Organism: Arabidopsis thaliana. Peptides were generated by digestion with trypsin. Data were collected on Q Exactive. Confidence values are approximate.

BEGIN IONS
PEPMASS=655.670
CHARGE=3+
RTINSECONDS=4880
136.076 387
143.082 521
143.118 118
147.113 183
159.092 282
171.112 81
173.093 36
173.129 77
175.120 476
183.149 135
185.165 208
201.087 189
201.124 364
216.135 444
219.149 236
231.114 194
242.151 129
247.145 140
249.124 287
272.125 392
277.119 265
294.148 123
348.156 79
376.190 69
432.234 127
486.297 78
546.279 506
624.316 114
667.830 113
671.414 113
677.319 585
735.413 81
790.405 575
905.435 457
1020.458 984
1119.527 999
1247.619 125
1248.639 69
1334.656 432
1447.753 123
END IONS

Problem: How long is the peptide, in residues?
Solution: 17 residues long.

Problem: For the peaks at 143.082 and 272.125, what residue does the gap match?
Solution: The separation is 129.043, consistent with glutamate (E) at residue mass 129.043.

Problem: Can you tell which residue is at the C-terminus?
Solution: R, arginine.

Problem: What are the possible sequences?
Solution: AAEFVISKVDDLMNWAR
Probability correct: 99%

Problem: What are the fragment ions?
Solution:
1119.53  y9
1020.46  y8
677.32  y5
790.41  y6
143.08  b2
546.28  y4
175.12  y1
905.44  y7
216.14  SK internal
1334.66  y11
272.13  b3
201.12  IS internal
249.12  EF-CO internal
159.09  immonium W
277.12  EF internal
219.15  FV-CO internal
201.09  AE internal
247.15  FV internal
432.23  y3
1247.62  y10
624.32  y10(2+)
667.83  y11(2+)
348.16  AEF internal
173.13  IS-CO internal
376.19  EFV internal
173.09  AE-CO internal

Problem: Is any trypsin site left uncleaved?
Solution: 1; cleavage was missed after K8.

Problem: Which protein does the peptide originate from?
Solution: NADH dehydrogenase [ubiquinone] iron-sulfur protein 7, mitochondrial (At5g11770, Q42577), residues 64 to 80.

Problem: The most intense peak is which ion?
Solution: m/z: 1119.527 | Ion: y9 | Description: the last 9 residues (VDDLMNWAR), charge 1+